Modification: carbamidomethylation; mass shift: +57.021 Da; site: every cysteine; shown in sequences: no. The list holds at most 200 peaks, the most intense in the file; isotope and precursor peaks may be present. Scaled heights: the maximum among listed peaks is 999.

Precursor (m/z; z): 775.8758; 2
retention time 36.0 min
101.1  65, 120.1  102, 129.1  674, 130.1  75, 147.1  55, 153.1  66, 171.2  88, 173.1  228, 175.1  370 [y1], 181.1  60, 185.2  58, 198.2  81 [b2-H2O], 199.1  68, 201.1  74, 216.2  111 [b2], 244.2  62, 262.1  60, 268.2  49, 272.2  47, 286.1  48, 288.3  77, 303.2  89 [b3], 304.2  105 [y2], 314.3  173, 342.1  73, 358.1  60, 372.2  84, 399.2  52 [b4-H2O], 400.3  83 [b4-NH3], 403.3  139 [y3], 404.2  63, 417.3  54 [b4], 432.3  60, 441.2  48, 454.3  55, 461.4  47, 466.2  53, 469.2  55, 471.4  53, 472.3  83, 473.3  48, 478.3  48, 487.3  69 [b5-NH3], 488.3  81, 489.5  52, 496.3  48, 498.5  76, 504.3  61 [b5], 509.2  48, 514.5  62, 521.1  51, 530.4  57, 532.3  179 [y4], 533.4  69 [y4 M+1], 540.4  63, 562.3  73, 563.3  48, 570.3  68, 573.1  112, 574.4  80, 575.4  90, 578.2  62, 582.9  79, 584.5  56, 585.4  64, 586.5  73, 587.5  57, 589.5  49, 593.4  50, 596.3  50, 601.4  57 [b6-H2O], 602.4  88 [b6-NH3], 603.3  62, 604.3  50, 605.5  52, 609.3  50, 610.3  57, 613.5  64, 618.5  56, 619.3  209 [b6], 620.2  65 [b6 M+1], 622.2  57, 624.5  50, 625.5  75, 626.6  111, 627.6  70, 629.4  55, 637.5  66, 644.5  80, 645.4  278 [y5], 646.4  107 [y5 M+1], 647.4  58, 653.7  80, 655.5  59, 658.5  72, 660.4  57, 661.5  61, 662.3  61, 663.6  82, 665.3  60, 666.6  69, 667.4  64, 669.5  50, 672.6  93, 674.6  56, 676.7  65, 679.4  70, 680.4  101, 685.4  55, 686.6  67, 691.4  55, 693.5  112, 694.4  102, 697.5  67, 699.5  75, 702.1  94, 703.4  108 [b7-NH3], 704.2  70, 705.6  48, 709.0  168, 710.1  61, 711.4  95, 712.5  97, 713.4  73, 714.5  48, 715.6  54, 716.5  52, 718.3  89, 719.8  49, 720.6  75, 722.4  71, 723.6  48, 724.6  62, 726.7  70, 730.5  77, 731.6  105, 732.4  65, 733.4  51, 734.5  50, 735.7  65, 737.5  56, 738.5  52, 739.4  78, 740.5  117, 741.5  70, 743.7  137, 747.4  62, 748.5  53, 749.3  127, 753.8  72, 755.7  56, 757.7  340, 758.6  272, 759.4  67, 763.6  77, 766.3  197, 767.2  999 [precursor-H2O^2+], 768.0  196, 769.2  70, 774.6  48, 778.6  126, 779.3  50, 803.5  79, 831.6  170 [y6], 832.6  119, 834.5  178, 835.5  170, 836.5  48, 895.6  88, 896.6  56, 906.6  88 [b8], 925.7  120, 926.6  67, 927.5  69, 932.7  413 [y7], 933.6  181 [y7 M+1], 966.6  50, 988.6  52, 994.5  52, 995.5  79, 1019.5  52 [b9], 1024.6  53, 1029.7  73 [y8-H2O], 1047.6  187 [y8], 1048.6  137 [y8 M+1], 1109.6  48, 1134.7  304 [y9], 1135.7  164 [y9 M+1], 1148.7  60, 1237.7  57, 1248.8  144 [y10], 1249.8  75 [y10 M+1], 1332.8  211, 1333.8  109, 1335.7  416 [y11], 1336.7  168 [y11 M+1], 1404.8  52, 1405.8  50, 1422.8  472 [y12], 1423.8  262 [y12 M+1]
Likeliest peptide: KSSNSDTWLEVER (confident)
Mods: none; Error: -0.1 ppm; Explained intensity: 34%; Bond coverage: 12 of 12; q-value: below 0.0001; Taxon: Toxoplasma gondii; Neutral mass: 1549.737 Da; Stretches of unproven order: none

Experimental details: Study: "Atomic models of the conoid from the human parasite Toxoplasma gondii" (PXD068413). The analysed material came from Toxoplasma gondii. The protein sample was treated with trypsin for digestion. Instrument for these spectra: Orbitrap Eclipse. Fragment m/z values are accurate only to about 0.5.